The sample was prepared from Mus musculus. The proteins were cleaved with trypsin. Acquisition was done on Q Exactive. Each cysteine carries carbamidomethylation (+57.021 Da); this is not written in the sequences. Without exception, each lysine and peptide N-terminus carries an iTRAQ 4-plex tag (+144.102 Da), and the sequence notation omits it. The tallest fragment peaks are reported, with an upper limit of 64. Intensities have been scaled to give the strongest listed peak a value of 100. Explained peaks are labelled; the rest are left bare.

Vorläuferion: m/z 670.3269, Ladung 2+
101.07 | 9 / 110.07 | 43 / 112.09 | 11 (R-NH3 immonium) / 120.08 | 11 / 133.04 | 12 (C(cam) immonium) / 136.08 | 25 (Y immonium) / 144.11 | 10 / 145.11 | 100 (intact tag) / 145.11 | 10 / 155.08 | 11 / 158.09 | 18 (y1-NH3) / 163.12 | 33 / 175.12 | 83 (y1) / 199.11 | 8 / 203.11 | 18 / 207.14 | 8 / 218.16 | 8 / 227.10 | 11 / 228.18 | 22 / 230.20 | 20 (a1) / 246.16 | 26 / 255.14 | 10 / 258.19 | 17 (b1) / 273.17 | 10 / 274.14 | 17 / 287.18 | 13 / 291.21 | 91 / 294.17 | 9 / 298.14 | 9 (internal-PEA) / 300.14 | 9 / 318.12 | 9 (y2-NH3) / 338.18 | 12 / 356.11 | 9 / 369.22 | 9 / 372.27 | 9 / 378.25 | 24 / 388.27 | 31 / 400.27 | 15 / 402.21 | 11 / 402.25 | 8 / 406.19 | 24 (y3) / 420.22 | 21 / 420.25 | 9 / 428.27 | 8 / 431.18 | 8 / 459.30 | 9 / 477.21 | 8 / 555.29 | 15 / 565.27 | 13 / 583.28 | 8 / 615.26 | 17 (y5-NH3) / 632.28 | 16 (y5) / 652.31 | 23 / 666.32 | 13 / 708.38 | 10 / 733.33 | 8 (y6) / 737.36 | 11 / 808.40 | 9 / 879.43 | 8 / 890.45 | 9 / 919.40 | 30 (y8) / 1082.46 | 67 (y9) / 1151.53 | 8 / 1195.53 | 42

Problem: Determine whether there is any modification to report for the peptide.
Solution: No modifications to list.

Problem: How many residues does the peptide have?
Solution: Length: 10 residues.

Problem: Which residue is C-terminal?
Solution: Arginine, symbol R.

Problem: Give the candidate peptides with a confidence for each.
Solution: IYGETPEACR - confident, 99%

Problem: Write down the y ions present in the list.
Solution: y1, y3, y5, y6, y8 and y9.

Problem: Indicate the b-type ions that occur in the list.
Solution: b1.

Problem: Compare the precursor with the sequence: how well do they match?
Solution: The computed m/z is 670.3253; the error is therefore +2.4 ppm.

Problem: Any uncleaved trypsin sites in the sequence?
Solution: Missed sites: 0.